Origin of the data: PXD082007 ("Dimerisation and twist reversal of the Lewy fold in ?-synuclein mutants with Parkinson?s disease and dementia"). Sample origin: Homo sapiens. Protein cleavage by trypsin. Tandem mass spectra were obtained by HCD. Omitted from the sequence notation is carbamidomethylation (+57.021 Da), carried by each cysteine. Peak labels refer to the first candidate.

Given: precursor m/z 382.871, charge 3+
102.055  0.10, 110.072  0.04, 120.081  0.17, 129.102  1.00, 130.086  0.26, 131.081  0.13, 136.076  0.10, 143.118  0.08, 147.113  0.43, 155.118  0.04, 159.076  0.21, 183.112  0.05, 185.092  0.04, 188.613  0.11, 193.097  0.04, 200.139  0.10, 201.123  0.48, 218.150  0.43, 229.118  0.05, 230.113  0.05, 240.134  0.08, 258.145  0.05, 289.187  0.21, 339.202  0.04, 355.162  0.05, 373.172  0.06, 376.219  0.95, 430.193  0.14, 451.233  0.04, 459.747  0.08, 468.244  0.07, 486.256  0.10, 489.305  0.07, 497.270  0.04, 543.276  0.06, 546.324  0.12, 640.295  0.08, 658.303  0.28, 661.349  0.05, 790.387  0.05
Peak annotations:
147.113 y1 +K
218.150 y2 +A
289.187 y3 +A
376.219 y4 +S
188.613 y4^2
489.305 y5 +I
546.324 y6 +G
661.349 y7 +D
790.387 y8 +E
459.747 y9^2 +K
229.118 b2 +N[Deamidated]L
486.256 b4 +KE
658.303 b6 +DG
129.102 y1-H2O
130.086 y1-NH3
200.139 y2-H2O
451.233 y9-NH3^2
339.202 b3-H2O
468.244 b4-H2O
640.295 b6-H2O
201.123 a2
131.081 int SA-CO
159.076 int SA
230.113 int SAA
240.134 int KE-H2O
258.145 int KE
355.162 int KED-H2O
373.172 int KED
430.193 int KEDG
102.055 immonium E
Candidate: N[Deamidated]LKEDGISAAK
Confidence: 0.99
Runners-up: none found
Modified residues: deamidation on N1; Formula: C48H83N13O19; Calculated mass: 1145.5928 Da; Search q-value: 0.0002; Protein match: Guanine nucleotide-binding protein G(o) subunit alpha (GNAO1, P09471); Position in protein: 22-32; Taxon: Homo sapiens; Residues the ladder does not order: N1-L2